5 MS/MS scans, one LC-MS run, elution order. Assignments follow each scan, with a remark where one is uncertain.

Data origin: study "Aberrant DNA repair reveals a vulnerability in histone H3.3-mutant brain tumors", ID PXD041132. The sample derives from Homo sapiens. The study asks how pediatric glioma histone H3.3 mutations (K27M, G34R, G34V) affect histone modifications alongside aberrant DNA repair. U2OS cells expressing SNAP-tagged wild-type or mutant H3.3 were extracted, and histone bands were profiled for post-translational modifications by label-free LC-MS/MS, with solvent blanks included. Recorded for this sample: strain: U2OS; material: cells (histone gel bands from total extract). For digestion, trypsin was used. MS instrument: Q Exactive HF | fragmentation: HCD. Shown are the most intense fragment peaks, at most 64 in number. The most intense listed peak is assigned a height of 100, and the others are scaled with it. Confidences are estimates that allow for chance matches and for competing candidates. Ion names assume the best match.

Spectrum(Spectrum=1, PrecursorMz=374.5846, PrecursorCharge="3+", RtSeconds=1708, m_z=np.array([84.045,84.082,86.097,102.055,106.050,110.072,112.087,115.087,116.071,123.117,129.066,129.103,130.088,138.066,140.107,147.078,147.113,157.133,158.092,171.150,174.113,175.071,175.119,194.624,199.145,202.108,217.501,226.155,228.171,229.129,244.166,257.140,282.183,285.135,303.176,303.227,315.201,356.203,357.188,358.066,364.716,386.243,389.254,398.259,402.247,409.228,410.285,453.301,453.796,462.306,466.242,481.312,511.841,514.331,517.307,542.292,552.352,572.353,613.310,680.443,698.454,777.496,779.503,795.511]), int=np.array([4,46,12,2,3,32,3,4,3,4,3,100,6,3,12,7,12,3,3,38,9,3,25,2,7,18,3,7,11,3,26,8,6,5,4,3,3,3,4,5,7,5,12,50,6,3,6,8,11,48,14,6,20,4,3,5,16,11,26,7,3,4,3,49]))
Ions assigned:
84.082: Imm-K-NH3
129.103: y1-H2O
130.088: y1-NH3
147.113: y1
171.150: a2
199.145: b2
226.155: y2-H2O
244.166: y2
315.201: y3
386.243: y4
398.259: y7^2
453.796: y8-NH3^2
462.306: y8^2
481.312: int(PK(+56.03)KA)
511.841: y9^2
514.331: y5
552.352: int(PK(+56.03)KAA)
698.454: y6
795.511: y7
Ranking: {"VVKPK(+56.03)KAAPK": "medium", "VVKPKK(+56.03)AAPK": "very low"}
These differ only in where the modification sits.
Taxon: Homo sapiens

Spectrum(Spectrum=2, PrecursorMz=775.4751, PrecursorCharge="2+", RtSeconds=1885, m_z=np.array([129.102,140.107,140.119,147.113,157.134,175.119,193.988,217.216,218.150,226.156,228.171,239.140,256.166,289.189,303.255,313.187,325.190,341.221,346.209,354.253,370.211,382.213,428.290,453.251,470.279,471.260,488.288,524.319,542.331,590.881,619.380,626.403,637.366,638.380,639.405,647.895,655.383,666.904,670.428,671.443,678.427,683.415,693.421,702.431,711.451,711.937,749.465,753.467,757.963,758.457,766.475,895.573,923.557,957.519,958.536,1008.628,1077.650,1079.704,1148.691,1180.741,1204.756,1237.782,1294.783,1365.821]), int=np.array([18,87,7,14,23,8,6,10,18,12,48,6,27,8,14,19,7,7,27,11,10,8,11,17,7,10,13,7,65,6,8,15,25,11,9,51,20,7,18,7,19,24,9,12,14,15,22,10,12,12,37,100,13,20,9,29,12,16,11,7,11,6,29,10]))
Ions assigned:
129.102: y1-H2O
147.113: y1
157.134: a1
218.150: y2
226.156: int(PK)
228.171: a2
239.140: b2-NH3
256.166: b2
289.189: y3
313.187: b3
325.190: int(PVGA)
346.209: y4
354.253: int(PKK)
370.211: b4
453.251: b5-H2O
471.260: b5
542.331: y6
590.881: y11^2
619.380: y12^2
637.366: b6-H2O
647.895: y13^2
655.383: b6
666.904: b13^2
670.428: y7
683.415: y14^2
693.421: b14-H2O^2
702.431: b14^2
766.475: parent-H2O^2
895.573: y9
1008.628: b9
1079.704: y10
1180.741: y11
1204.756: b11
1237.782: y12
1294.783: y13
1365.821: y14
Ranking: {"K(+56.03)AGGTK(+56.03)PKKPVGAAK": "fairly high", "(+56.03)-KAGGTK(+56.03)PKKPVGAAK": "very low"}
These differ only in where the modification sits.
Mods: propionylation on K1 and propionylation on K6
Explained intensity: 66%
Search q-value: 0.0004
Taxon: Homo sapiens
Order not shown by the fragments: P7-K8, P10-V11

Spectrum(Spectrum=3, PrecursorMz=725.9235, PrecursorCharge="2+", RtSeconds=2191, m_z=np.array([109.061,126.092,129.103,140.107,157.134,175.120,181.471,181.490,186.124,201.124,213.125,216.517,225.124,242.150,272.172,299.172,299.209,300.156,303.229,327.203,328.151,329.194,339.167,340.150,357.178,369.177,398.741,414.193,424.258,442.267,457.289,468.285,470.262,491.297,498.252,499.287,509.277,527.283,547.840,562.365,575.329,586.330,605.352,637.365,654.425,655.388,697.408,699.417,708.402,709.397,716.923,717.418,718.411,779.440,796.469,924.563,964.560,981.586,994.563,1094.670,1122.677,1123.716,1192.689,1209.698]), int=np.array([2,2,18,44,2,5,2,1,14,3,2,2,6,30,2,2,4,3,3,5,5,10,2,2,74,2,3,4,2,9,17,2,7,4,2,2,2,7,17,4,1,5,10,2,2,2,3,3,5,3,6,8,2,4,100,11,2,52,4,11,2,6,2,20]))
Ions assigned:
175.120: y1
186.124: int(GK)
225.124: b2-NH3
242.150: b2
272.172: y2
299.209: int(IGK)
300.156: int(K(+56.03)D)
329.194: y3
339.167: b3-H2O
340.150: b3-NH3
357.178: b3
398.741: y7^2
424.258: b8-H2O^2
442.267: a4
457.289: y4
468.285: int(KPIE)
470.262: b4
491.297: y9^2
499.287: a5
509.277: b5-H2O
527.283: b5
547.840: y10^2
586.330: y5
605.352: y11^2
637.365: b6-H2O
697.408: y12^2
699.417: y6
716.923: parent-H2O^2
779.440: y7-NH3
796.469: y7
924.563: y8
964.560: y9-NH3
981.586: y9
994.563: b9
1094.670: y10
1209.698: y11
Ranking: {"GK(+56.03)DIGKPIEKGPR": "fairly high"}
Mods: propionylation on K2
Explained intensity: 77%
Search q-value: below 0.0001
Taxon: Homo sapiens
Order not shown by the fragments: none

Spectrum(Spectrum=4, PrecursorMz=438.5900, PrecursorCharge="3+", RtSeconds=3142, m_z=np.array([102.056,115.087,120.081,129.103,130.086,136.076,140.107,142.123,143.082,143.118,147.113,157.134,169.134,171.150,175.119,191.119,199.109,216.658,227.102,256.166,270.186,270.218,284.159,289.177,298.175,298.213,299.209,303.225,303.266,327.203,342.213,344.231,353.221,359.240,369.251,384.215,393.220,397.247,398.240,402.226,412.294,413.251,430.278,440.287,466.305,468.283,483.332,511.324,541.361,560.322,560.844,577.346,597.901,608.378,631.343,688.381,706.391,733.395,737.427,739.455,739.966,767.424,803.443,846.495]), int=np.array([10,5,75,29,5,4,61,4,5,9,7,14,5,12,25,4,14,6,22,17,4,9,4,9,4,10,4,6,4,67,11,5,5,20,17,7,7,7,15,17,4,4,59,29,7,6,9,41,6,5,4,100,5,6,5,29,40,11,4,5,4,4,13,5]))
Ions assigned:
102.056: Imm-E
115.087: a2
120.081: Imm-F
143.082: b2
175.119: y1
199.109: int(PE-CO)
227.102: int(PE)
256.166: b5^2
270.218: int(K(+56.03)L-CO)
289.177: y4^2
298.213: int(K(+56.03)L)
299.209: a3
327.203: b3
342.213: y2-NH3
359.240: y2
369.251: int(AK(+56.03)L)
393.220: y6-H2O^2
402.226: y6^2
412.294: a4
413.251: y3-NH3
430.278: y3
440.287: b4
466.305: int(K(+56.03)LAP)
483.332: a5
511.324: b5
560.322: y4-NH3
577.346: y4
608.378: b6
688.381: y5-H2O
706.391: y5
737.427: b7
803.443: y6
Ranking: {"AAK(+56.03)LAPEFAK(+56.03)R": "medium"}

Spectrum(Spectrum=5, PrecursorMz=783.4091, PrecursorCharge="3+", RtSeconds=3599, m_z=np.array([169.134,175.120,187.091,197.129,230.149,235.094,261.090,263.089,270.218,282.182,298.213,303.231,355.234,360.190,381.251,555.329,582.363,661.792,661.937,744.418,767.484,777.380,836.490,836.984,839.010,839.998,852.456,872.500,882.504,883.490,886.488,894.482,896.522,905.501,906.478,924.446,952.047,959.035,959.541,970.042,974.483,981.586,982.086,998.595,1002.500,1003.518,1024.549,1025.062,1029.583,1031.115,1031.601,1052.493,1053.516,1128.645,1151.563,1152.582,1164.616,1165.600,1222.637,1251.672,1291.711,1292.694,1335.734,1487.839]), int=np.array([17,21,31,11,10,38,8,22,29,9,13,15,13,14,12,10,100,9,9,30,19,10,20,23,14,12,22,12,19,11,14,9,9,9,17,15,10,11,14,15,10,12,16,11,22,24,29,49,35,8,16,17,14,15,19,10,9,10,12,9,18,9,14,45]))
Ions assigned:
235.094: a2
263.089: b2
355.234: int(GIK(+56.03))
360.190: int(PVY)
381.251: int(K(+56.03)PV)
582.363: y5
744.418: y13^2
767.484: y7
836.490: y14^2
836.984: y14^2 isotope
882.504: y8
970.042: y17-H2O^2
1029.583: y9
1128.645: y10
1291.711: y11
1487.839: y13
Ranking: {"MMEN(+0.98)GIK(+56.03)PVYVFDGKPPQLK": "very low"}